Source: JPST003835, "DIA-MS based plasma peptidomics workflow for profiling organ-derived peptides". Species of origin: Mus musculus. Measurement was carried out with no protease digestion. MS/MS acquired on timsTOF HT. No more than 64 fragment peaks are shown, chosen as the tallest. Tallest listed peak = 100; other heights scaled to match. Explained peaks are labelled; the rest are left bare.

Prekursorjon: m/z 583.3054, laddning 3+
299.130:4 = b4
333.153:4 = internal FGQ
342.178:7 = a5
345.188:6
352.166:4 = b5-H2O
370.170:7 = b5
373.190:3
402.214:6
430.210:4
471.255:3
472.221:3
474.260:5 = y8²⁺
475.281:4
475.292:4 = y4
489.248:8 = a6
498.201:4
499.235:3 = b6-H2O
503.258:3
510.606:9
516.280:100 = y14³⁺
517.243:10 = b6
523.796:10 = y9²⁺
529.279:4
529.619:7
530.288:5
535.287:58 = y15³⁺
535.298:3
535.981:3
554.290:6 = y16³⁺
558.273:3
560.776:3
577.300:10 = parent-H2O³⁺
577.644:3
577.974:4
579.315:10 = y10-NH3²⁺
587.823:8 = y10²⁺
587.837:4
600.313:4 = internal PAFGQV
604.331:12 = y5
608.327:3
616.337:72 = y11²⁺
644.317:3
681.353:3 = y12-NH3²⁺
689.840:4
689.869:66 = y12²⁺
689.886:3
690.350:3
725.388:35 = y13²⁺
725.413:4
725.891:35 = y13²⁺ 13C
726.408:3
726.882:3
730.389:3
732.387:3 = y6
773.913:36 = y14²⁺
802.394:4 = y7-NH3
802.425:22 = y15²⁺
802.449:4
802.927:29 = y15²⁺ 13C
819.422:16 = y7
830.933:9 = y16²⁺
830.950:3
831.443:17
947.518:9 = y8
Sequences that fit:
1) SGGPAFGQVKSQESQIK 0.99
Precursor mass error: +2.5 ppm
Explained intensity: 82%
Precursor neutral mass: 1746.894 Da
Stretches of unproven order: S14-K17